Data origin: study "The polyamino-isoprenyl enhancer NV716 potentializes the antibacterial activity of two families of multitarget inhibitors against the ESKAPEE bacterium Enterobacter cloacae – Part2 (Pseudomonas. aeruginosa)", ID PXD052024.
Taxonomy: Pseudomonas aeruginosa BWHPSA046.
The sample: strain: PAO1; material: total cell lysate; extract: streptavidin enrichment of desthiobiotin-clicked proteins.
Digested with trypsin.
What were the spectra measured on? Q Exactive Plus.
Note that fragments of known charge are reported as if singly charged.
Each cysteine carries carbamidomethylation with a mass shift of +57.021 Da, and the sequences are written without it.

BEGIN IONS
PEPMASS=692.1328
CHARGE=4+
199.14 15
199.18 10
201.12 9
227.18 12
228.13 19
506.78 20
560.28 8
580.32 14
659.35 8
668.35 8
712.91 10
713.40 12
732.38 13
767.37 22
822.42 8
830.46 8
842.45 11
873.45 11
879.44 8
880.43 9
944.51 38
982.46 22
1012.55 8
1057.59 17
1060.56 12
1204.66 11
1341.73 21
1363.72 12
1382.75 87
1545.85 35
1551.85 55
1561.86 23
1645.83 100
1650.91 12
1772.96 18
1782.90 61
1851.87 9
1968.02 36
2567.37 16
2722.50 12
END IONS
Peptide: VVADHK[+43.0058]LTAHVPLHFINEEVAVGVK
Probability: 0.30
Competing matches: something unlisted (0.70)
Marked peaks: 199.14 -> b2, 228.13 -> AVG internal, 712.91 -> b13++, 830.46 -> y8, 944.51 -> y9, 1057.59 -> y10, 1204.66 -> y11, 1341.73 -> y12, 1551.85 -> y14, 1561.86 -> b14, 1650.91 -> y15, 2567.37 -> y23